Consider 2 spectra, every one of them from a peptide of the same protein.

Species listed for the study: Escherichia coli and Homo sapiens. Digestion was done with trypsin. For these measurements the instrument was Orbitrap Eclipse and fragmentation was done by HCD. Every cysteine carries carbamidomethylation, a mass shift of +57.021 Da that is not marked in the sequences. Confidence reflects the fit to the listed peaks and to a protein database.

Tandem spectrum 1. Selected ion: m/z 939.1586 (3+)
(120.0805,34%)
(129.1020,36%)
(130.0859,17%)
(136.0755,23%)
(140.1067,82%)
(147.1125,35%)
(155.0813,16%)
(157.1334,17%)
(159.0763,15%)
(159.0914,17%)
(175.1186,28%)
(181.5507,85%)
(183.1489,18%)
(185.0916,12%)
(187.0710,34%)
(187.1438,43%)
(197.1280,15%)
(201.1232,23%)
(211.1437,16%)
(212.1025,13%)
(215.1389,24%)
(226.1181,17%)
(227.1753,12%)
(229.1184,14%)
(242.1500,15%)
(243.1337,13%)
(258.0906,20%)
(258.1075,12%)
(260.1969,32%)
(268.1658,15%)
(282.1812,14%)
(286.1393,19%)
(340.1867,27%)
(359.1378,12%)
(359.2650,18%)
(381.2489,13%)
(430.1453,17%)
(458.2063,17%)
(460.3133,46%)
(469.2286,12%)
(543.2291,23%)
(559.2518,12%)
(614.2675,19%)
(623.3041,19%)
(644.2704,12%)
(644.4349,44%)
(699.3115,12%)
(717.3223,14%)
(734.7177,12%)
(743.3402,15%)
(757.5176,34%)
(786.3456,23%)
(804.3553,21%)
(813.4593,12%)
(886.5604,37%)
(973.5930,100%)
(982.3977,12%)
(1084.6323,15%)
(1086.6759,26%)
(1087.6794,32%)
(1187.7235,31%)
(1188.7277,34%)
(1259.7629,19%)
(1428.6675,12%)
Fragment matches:
m/z 147.1125: y1
m/z 260.1969: y2
m/z 359.2650: y3
m/z 460.3133: y4
m/z 644.4349: y5
m/z 757.5176: y6
m/z 886.5604: y7
m/z 973.5930: y8
m/z 1086.6759: y9
m/z 1187.7235: y10
m/z 187.0710: b2
m/z 286.1393: b3
m/z 644.2704: b6
m/z 743.3402: b7
m/z 1428.6675: b14
m/z 129.1020: y1-H2O
m/z 130.0859: y1-NH3
m/z 159.0763: a2
m/z 340.1867: internal-PLE
m/z 359.1378: internal-PCT
m/z 458.2063: internal-VPCT
m/z 469.2286: internal-PLEE
m/z 559.2518: internal-PCTVT
m/z 1087.6794: y9+i
m/z 1188.7277: y10+i
Sequence: GEVPCTVTSASPLEEATLSELK[Propionyl]TVLK
ID confidence: 0.90

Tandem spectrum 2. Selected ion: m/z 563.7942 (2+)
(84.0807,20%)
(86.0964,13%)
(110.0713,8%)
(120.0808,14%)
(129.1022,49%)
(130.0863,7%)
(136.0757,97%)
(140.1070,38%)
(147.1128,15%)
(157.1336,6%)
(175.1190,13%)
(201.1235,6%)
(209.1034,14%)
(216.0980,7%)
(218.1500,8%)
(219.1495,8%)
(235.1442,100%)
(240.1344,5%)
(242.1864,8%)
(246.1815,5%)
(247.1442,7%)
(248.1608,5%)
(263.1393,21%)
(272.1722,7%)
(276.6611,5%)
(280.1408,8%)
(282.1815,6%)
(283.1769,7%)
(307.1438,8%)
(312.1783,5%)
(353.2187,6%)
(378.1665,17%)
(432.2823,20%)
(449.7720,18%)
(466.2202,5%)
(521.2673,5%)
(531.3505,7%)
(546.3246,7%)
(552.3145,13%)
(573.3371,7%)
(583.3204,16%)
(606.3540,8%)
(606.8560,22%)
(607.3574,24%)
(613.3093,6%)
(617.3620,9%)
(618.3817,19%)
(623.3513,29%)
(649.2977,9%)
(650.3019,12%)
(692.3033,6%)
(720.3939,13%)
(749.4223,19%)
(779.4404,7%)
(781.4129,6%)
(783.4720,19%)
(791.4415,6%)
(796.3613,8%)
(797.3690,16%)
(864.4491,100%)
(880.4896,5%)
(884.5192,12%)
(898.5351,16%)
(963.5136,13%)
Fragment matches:
m/z 147.1128: y1
m/z 248.1608: y2
m/z 432.2823: y3
m/z 531.3505: y4
m/z 618.3817: y5
m/z 749.4223: y6
m/z 864.4491: y7
m/z 963.5136: y8
m/z 263.1393: b2
m/z 378.1665: b3
m/z 129.1022: y1-H2O
m/z 130.0863: y1-NH3
m/z 235.1442: a2
m/z 84.0807: imm. K-NH3
m/z 136.0757: imm. Y
Sequence: YVDMSVK[Propionyl]TK
ID confidence: 0.90

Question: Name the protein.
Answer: ATP synthase peripheral stalk subunit OSCP, mitochondrial (ATP5PO, P48047, Homo sapiens).

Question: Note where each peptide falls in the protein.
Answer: GEVPCTVTSASPLEEATLSELKTVLK (137-162), YVDMSVKTK (193-201).

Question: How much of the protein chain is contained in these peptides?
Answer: Covered residues: 35/213 (16%).